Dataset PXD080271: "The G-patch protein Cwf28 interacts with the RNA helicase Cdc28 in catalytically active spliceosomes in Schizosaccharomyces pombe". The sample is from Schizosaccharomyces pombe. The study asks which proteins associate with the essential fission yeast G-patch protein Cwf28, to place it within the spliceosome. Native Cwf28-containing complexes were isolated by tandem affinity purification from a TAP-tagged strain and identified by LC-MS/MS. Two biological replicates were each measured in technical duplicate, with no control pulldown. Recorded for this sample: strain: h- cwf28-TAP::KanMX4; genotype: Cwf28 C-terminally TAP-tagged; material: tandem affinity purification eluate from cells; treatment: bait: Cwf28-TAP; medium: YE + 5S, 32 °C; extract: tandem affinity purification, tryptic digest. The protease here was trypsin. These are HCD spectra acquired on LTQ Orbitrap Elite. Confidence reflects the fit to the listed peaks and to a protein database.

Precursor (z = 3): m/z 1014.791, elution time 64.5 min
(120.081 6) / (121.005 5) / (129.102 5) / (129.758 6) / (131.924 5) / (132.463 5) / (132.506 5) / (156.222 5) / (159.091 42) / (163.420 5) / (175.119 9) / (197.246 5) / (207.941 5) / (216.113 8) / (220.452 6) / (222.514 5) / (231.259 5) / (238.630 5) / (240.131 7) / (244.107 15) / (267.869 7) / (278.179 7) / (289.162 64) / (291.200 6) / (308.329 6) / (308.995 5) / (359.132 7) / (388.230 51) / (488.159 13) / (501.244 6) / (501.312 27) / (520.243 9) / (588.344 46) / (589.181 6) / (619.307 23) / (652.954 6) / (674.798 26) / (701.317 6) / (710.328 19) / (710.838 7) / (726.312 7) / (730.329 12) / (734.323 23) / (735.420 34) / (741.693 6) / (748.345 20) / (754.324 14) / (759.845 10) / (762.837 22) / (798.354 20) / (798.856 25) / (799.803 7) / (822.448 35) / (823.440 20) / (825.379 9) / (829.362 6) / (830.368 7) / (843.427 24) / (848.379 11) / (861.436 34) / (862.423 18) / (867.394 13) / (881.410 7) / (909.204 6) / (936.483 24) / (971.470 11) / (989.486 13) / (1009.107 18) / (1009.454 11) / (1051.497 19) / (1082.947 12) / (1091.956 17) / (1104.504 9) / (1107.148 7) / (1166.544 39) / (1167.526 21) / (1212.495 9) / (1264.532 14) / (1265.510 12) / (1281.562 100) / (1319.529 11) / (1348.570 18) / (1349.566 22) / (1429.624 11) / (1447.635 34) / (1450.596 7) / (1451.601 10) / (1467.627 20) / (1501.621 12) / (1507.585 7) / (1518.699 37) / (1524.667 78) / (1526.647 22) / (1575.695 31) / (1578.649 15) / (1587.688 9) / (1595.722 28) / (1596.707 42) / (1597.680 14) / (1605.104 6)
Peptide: EKDFVEIQDEDVAGWDDDNSFSLVNR (confident)
Elemental formula: C131H192N34O50; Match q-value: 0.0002; Protein: Pre-mRNA-splicing factor cwf26 (cwf26, O94417); Location: 29-54; Observed mass: 3041.351 Da
Peak assignments:
120.081 → imm. F
159.091 → imm. W
175.119 → y1
216.113 → GW-CO internal
240.131 → b2-H2O
244.107 → GW internal
289.162 → y2
359.132 → GWD internal
388.230 → y3
488.159 → QDED internal
501.312 → y4
520.243 → b4
588.344 → y5
619.307 → b5
674.798 → b11(2+)
730.329 → b6-H2O
734.323 → y12(2+)
735.420 → y6
748.345 → b6
754.324 → y13-NH3(2+)
759.845 → b13(2+)
762.837 → y13(2+)
798.354 → y14(2+)
798.856 → y14(2+) iso1
822.448 → y7
843.427 → b7-H2O
861.436 → b7
881.410 → b15(2+)
936.483 → y8
971.470 → b8-H2O
989.486 → b8
1009.107 → parent-NH3(3+)
1051.497 → y9
1082.947 → y19-NH3(2+)
1104.504 → b9
1166.544 → y10
1264.532 → y11-NH3
1281.562 → y11
1348.570 → b11
1349.566 → b11 iso1
1429.624 → b12-H2O
1447.635 → b12
1450.596 → y12-NH3
1451.601 → y12-NH3 iso1
1467.627 → y12
1518.699 → b13
1524.667 → y13
1575.695 → b14
1595.722 → y14